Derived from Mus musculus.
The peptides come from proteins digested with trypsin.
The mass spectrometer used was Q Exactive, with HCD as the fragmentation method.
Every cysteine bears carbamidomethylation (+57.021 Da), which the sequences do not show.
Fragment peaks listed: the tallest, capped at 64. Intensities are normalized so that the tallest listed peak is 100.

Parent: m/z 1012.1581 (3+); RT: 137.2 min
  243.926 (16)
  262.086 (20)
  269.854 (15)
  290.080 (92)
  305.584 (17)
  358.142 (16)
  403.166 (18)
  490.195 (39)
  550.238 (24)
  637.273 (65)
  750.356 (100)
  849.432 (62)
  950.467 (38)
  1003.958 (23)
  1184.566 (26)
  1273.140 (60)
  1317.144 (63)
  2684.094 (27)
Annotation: 550.238 -> y5 | 637.273 -> y6 +S | 750.356 -> y7 +L | 849.432 -> y8 +V | 950.467 -> y9 +T | 1184.566 -> y11 +SF | 1273.140 -> y24++ | 290.080 -> b2 +CE | 403.166 -> b3 +L | 490.195 -> b4 +S | 262.086 -> a2
Putative IDs:
* CELSPISASHPVQALMESFTVLSGCASR (confidence 0.90)
Modifications: only the fixed ones
Formula: C128H208N36O43S3
Calculated monoisotopic mass: 3033.4358 Da
Mass error: +5.5 ppm
Share of listed intensity explained: 75%
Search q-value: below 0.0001
Species: Mus musculus
Neutral mass: 3033.452 Da